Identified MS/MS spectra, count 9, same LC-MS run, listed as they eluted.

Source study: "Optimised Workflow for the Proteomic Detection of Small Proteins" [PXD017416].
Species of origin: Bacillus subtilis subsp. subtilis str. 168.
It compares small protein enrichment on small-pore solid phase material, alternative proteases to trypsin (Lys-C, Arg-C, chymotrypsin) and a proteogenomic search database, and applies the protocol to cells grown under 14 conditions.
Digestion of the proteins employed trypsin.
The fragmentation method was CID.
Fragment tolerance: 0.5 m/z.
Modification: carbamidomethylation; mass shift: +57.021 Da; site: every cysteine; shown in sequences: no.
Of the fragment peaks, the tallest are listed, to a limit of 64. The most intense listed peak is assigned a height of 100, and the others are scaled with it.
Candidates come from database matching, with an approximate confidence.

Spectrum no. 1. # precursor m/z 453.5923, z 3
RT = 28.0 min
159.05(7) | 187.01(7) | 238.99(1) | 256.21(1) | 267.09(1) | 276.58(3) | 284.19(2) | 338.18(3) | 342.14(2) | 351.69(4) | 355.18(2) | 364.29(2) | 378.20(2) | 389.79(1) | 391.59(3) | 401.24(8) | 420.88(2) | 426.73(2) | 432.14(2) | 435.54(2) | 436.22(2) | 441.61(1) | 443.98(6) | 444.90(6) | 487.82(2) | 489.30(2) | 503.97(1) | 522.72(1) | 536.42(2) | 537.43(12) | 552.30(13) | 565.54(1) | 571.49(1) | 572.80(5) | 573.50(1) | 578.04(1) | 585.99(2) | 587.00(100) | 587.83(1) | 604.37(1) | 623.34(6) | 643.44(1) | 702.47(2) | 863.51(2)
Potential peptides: {"SVVVRTLDIGGDK": "90%"}
Elemental formula: C58H103N17O20
Cleavages seen: 3 of 12
Identified fragments: {"a(2)": 159.05, "b(2)": 187.01, "y(11)³⁺": 391.59, "y(9)²⁺": 487.82, "y(10)²⁺": 537.43, "y(11)²⁺": 587.00}

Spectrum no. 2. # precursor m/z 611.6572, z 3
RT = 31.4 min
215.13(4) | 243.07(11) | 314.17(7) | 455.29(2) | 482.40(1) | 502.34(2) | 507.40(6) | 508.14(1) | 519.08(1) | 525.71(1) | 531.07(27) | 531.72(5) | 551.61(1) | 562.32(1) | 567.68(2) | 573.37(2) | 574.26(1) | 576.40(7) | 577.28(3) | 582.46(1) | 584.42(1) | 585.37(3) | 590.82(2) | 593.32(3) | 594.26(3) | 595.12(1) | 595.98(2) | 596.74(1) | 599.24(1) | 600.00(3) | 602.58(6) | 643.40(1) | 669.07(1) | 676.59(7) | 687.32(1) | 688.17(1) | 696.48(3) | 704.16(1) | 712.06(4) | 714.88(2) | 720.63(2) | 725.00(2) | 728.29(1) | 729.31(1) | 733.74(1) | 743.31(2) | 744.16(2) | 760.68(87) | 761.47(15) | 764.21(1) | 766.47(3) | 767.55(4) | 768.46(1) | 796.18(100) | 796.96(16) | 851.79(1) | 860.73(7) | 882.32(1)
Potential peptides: {"LEAPAPIDRNIYVM[+15.9949]SK": "90%"}
Elemental formula: C81H133N21O25S
Cleavages seen: 6 of 15
Identified fragments: {"a(2)": 215.13, "b(2)": 243.07, "b(3)": 314.17, "y(14)³⁺ or b(10)-NH3²⁺": 531.07, "b(11)²⁺": 595.98, "y(11)²⁺": 676.59, "y(12)²⁺": 712.06, "y(13)²⁺": 760.68, "y(14)²⁺": 796.18, "y(15)²⁺": 860.73}

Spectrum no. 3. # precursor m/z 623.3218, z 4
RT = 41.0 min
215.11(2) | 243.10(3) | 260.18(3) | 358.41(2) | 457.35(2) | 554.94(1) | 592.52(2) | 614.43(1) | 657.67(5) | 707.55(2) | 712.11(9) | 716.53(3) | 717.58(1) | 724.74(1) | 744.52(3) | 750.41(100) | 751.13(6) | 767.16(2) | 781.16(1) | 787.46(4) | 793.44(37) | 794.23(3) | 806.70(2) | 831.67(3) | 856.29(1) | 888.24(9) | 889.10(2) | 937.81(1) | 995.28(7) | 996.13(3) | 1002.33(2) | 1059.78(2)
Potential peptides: {"IEDYVVENDRRNSAIPMLDLK": "90%"}
Elemental formula: C107H176N30O36S
Cleavages seen: 7 of 20
Identified fragments: {"b(2)": 243.10, "y(2)": 260.18, "y(17)³⁺": 657.67, "y(18)³⁺": 712.11, "y(6)": 716.53, "y(6)+i": 717.58, "y(19)³⁺": 750.41, "y(20)³⁺": 793.44, "b(14)²⁺": 831.67, "b(15)²⁺": 888.24}

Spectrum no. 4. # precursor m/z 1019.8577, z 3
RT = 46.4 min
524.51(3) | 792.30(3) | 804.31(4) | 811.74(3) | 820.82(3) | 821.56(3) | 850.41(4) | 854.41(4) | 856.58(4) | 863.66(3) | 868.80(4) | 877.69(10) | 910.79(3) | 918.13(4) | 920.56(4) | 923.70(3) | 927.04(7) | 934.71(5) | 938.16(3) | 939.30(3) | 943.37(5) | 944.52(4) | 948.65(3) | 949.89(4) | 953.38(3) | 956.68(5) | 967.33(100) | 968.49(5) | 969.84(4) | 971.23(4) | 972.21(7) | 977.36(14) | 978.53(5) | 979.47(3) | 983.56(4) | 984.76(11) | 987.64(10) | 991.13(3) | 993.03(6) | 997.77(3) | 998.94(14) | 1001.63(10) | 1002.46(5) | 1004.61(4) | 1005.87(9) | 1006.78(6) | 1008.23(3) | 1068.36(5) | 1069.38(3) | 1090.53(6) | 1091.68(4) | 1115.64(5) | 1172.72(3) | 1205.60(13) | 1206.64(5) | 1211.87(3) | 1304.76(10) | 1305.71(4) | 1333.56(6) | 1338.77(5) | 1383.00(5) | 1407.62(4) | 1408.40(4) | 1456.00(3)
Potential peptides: {"FPTSGERVLQGPGEGAGIVDIGDNQAVVFK": "90%"}
Elemental formula: C135H213N37O44
Cleavages seen: 8 of 29
Identified fragments: {"b(18)²⁺": 877.69, "y(8)": 920.56, "b(19)²⁺": 927.04, "y(20)²⁺": 972.21, "y(9)": 977.36, "y(9)+i": 978.53, "b(20)²⁺": 984.76, "b(9)": 987.64, "y(10)": 1090.53, "y(10)+i": 1091.68, "b(10)": 1115.64, "b(11)": 1172.72, "y(11)": 1205.60, "y(11)+i": 1206.64, "y(12)": 1304.76, "y(12)+i": 1305.71}

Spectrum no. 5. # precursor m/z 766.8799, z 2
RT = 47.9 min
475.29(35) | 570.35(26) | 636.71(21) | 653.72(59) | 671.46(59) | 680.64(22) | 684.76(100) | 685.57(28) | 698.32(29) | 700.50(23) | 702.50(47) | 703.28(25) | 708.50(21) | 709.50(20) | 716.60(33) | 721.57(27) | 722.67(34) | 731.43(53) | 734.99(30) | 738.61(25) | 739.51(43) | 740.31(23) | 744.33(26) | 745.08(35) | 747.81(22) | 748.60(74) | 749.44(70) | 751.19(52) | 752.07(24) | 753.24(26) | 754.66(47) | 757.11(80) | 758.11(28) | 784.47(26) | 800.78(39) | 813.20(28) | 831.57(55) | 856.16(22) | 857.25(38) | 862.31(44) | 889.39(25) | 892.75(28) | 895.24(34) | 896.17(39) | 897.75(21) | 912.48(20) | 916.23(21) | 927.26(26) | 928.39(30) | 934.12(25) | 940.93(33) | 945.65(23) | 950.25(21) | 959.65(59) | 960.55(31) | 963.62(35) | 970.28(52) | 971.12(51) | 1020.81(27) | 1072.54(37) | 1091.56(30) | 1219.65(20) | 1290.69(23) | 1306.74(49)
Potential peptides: {"LEDYDILTLM[+15.9949]KY": "90%"}
Elemental formula: C70H109N13O23S
Cleavages seen: 5 of 11
Identified fragments: {"y(4)": 570.35, "y(5)": 671.46, "y(6)": 784.47, "y(7)": 897.75, "b(8)-H2O": 945.65, "b(8)": 963.62, "y(10)": 1290.69}

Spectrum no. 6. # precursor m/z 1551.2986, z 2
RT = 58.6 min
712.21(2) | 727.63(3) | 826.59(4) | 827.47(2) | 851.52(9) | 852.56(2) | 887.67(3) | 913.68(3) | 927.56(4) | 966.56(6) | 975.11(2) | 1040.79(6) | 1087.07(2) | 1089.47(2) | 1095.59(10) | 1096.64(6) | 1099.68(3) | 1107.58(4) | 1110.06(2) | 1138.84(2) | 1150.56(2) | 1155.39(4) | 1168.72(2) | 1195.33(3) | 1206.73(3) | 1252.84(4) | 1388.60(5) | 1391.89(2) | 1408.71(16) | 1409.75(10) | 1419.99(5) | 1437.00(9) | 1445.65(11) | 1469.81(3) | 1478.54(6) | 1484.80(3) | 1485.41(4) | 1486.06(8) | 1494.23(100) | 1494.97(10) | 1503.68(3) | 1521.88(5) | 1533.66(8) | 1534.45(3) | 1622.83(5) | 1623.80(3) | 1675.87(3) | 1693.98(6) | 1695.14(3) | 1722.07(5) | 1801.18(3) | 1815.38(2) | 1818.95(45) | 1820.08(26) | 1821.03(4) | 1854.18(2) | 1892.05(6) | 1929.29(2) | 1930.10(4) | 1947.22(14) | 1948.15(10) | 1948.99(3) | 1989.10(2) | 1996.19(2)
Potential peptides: {"DPNTAVDISEIKPVTLPTDEDSILEYVK": "99%"}
Elemental formula: C137H221N31O50
Cleavages seen: 14 of 27
Identified fragments: {"y(7)": 851.52, "y(7)+i": 852.56, "y(8)": 966.56, "y(9)": 1095.59, "y(9)+i": 1096.64, "y(21)²⁺": 1195.33, "y(22)²⁺": 1252.84, "y(12)": 1408.71, "y(12)+i": 1409.75, "y(26)²⁺": 1445.65, "y(27)²⁺": 1494.23, "y(13)": 1521.88, "y(14)": 1622.83, "y(14)+i": 1623.80, "b(16)-H2O": 1675.87, "b(16)": 1693.98, "b(16)+i": 1695.14, "y(15)": 1722.07, "y(16)": 1818.95, "y(16)+i": 1820.08, "b(18)": 1892.05, "y(17)-NH3": 1930.10, "y(17)": 1947.22, "y(17)+i": 1948.15, "b(19)-H2O": 1989.10}

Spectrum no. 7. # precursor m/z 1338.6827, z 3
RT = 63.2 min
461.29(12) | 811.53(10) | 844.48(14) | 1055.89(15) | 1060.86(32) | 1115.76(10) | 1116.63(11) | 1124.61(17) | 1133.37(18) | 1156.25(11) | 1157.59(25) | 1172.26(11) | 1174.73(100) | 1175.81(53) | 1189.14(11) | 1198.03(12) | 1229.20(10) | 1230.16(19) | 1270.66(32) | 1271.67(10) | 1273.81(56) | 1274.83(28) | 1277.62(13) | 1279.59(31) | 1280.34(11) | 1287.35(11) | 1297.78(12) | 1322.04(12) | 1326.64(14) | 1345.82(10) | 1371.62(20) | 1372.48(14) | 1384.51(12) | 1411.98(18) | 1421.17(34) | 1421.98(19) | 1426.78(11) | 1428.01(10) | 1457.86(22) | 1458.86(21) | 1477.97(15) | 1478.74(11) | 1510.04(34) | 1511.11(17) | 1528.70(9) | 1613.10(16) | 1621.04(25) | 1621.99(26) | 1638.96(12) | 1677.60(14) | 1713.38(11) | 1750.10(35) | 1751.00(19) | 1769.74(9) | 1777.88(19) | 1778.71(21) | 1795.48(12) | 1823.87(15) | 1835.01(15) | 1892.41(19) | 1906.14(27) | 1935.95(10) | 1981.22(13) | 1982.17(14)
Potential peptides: {"VIGVGGGGNNAVNRMIENEVQGVEYIAVNTDAQALNLSK": "90%"}
Elemental formula: C170H281N51O59S
Cleavages seen: 13 of 38
Identified fragments: {"y(4)": 461.29, "y(10)": 1060.86, "b(23)²⁺": 1133.37, "y(11)": 1174.73, "y(11)+i": 1175.81, "b(24)²⁺": 1198.03, "y(12)": 1273.81, "y(12)+i": 1274.83, "b(25)²⁺": 1279.59, "b(27)²⁺": 1371.62, "b(28)-H2O²⁺": 1411.98, "b(28)²⁺": 1421.17, "y(14)": 1457.86, "y(14)+i": 1458.86, "b(29)²⁺": 1477.97, "b(16)": 1510.04, "b(16)+i": 1511.11, "b(30)²⁺": 1528.70, "y(15)": 1621.04, "b(17)": 1638.96, "y(16)": 1750.10, "y(16)+i": 1751.00, "b(35)²⁺": 1777.88, "y(35)²⁺": 1823.87, "y(18)": 1906.14, "b(20)": 1981.22, "b(20)+i": 1982.17}

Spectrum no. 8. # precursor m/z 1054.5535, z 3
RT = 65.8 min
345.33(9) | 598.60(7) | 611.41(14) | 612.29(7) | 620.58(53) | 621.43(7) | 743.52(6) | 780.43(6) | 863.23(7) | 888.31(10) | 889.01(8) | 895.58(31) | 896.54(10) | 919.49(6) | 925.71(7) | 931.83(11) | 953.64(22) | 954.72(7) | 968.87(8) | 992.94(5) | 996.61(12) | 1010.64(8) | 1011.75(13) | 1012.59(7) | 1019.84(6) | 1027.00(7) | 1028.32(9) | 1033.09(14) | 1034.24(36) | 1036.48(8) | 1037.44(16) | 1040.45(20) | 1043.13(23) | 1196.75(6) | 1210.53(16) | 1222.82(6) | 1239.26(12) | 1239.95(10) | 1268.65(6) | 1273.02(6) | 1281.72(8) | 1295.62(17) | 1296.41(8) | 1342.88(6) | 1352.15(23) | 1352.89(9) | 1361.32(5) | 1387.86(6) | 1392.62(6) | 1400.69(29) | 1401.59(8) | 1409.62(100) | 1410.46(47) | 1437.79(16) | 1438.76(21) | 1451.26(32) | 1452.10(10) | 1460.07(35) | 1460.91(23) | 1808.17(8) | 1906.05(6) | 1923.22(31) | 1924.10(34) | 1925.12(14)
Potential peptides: {"EQIEQAVRQILEAIGEDPNREGLLDTPK": "90%"}
Elemental formula: C135H225N39O48
Cleavages seen: 14 of 27
Identified fragments: {"y(3)": 345.33, "b(10)²⁺": 598.60, "b(5)-NH3 or y(11)-H2O²⁺": 611.41, "y(11)²⁺": 620.58, "y(7)": 743.52, "b(7)-H2O": 780.43, "y(16)²⁺": 863.23, "y(24)³⁺": 888.31, "b(16)-H2O²⁺ or b(24)-H2O³⁺": 895.58, "y(26)³⁺": 968.87, "y(27)³⁺": 1011.75, "y(9)": 1028.32, "y(19)²⁺": 1040.45, "b(21)²⁺": 1210.53, "y(11)": 1239.95, "b(23)²⁺": 1295.62, "b(24)-H2O²⁺": 1342.88, "b(24)²⁺": 1352.15, "b(25)-NH3²⁺ or b(25)-H2O²⁺": 1400.69, "b(25)²⁺": 1409.62, "b(12)": 1437.79, "b(26)²⁺": 1460.07, "b(16)": 1808.17, "b(17)-NH3": 1906.05, "b(17)": 1923.22, "b(17)+i": 1924.10}

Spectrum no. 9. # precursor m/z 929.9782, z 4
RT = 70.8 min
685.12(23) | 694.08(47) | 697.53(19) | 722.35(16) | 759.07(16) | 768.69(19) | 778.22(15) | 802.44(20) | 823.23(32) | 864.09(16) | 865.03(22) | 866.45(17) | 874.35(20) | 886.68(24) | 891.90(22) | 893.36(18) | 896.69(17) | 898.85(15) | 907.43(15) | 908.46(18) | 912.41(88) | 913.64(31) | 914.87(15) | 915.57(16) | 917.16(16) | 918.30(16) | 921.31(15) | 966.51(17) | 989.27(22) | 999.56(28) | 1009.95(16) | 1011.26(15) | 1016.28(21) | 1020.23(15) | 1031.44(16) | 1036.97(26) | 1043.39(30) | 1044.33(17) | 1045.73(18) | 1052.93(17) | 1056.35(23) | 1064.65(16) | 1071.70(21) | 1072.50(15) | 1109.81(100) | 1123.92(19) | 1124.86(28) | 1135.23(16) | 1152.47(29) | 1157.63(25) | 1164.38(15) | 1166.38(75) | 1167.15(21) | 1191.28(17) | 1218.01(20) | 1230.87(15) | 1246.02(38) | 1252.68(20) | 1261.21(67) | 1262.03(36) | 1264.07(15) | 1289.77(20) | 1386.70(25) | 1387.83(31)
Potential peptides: {"LGANAILGVSM[+15.9949]ACARAAADFLQIPLYQYLGGFNSK": "90%"}
Elemental formula: C167H262N44O48S2
Cleavages seen: 8 of 34
Identified fragments: {"y(12)²⁺": 694.08, "y(7)": 722.35, "b(19)²⁺": 915.57, "b(20)²⁺": 989.27, "b(11)": 1043.39, "b(11)+i": 1044.33, "b(21)²⁺": 1045.73, "b(22)²⁺": 1109.81, "b(23)²⁺": 1166.38, "y(11)": 1289.77, "y(12)": 1386.70}